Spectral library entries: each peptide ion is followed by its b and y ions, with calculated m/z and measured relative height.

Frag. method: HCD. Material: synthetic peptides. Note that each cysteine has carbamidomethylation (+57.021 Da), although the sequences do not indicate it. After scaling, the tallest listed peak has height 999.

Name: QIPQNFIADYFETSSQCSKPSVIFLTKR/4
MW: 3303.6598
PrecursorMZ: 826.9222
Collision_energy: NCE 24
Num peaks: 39
175.119 39 y1
242.150 719 b2
332.711 33 y5++
389.253 24 y6++
404.262 20 y3
517.346 25 y4
530.829 76 y9++
581.304 51 b5
613.665 64 y16+++
638.393 32 y11++
656.679 57 y17+++
705.702 115 y18+++
718.408 96 y12++
728.373 137 b6
760.056 44 y19+++
777.498 32 y6
782.437 116 y13++
798.398 92 y20+++
822.077 238 y21+++
825.953 258 y14++
841.457 60 b7
859.772 86 y22+++
869.469 295 y15++
908.795 58 y23+++
912.494 49 b8
919.993 414 y16++
946.809 67 y24+++
984.515 415 y17++
1021.846 999 y26+++
1027.521 110 b9
1058.049 215 y18++
1059.541 83 y27+++
1060.651 78 y9
1139.580 77 y19++
1190.584 64 b10
1197.094 42 y20++
1232.612 110 y21++
1289.155 50 y22++
1419.710 32 y24++

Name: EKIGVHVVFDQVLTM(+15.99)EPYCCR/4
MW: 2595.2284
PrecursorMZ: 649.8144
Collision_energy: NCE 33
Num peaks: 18
175.119 125 y1
258.145 46 b2
335.150 61 y2
378.152 165 y5++
495.180 138 y3
562.809 115 b10++
626.838 317 b11++
658.244 145 y4
664.378 48 b6
676.372 141 b12++
732.914 37 b13++
755.296 999 y5
862.515 67 b8
884.339 188 y6
1031.374 74 y7
1124.610 54 b10
1132.422 98 y8
1252.668 75 b11

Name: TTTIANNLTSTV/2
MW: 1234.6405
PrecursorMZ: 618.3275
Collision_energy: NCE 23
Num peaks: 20
118.086 256 y1
203.103 463 b2
219.134 999 y2
304.150 173 b3
306.166 396 y3
407.214 271 y4
417.234 227 b4
488.271 135 b5
520.298 171 y5
602.314 98 b6
634.341 168 y6
716.357 232 b7
748.384 109 y7
819.421 245 y8
829.441 432 b8
930.489 234 b9
932.505 70 y9
1017.521 118 b10
1033.552 84 y10
1118.569 64 b11

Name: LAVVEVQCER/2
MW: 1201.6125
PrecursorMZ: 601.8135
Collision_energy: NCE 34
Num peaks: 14
175.119 114 y1
185.128 668 b2
284.197 303 b3
304.162 37 y2
383.265 30 b4
460.219 7 y7++
464.192 122 y3
512.308 28 b5
592.251 265 y4
691.319 503 y5
820.362 999 y6
919.430 906 y7
1018.499 358 y8
1089.536 157 y9

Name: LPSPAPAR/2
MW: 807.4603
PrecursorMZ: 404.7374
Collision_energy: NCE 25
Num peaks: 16
175.119 16 y1
207.627 5 y4++
211.144 177 b2
246.156 1 y2
256.153 366 y5++
298.176 124 b3
299.669 135 y6++
343.209 119 y3
348.195 999 y7++
395.229 2 b4
414.246 72 y4
466.266 6 b5
511.299 691 y5
598.331 511 y6
634.356 2 b7
695.383 135 y7

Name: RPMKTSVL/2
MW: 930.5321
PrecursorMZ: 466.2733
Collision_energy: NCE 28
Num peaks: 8
132.102 999 y1
231.170 964 y2
254.161 219 b2
307.676 134 b5++
385.202 512 b3
513.297 684 b4
614.344 541 b5
775.438 202 y7

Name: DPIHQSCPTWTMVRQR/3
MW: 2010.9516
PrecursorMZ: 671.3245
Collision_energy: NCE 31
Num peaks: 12
175.119 105 y1
213.087 154 b2
326.171 27 b3
463.230 116 b4
587.811 81 y9++
591.289 69 b5
667.826 139 y10++
711.342 642 y11++
775.372 986 y12++
790.435 22 y6
843.901 999 y13++
900.443 191 y14++

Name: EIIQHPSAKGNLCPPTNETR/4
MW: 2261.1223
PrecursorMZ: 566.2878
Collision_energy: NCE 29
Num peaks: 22
175.119 43 y1
243.134 86 b2
276.167 140 y2
359.180 72 y6++
405.209 59 y3
407.706 999 y7++
519.252 239 y4
547.939 231 y15+++
548.284 235 b15+++
593.625 64 y16+++
620.300 190 y5
644.854 152 b12++
674.006 169 y18+++
717.353 588 y6
724.869 27 b13++
814.405 725 y7
821.404 147 y15++
821.922 119 b15++
876.457 30 b8
889.934 46 y16++
929.467 36 b17++
974.436 40 y8